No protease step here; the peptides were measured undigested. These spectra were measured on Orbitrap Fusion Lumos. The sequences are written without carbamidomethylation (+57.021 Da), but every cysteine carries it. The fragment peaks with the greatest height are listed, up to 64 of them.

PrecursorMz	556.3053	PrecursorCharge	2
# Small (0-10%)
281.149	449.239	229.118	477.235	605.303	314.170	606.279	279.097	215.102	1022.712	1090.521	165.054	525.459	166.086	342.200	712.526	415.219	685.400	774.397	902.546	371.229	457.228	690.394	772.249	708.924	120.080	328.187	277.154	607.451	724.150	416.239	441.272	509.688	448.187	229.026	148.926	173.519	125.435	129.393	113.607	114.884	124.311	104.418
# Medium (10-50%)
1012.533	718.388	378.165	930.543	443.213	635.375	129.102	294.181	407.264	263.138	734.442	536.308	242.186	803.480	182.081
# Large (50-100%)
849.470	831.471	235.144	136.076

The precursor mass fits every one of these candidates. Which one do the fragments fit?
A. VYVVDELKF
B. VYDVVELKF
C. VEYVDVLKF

Answer: B
Ion matches (b and y): 7 for A, 11 for B and 6 for C.

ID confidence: confident, 99%
Assignments:
F immonium 120.080
Y immonium 136.076
y1 166.086
internal-DV 215.102
internal-VE 229.118
a2 235.144
internal-LK 242.186
b2 263.138
y2-NH3 277.154
internal-YD 279.097
y2 294.181
internal-DVV 314.170
internal-VVE 328.187
internal-VEL 342.200
internal-ELK 371.229
b3 378.165
y3 407.264
internal-VVEL 441.272
internal-DVVE 443.213
a4 449.239
b4 477.235
y4 536.308
y5 635.375
y6 734.442
y7 849.470
y8 1012.533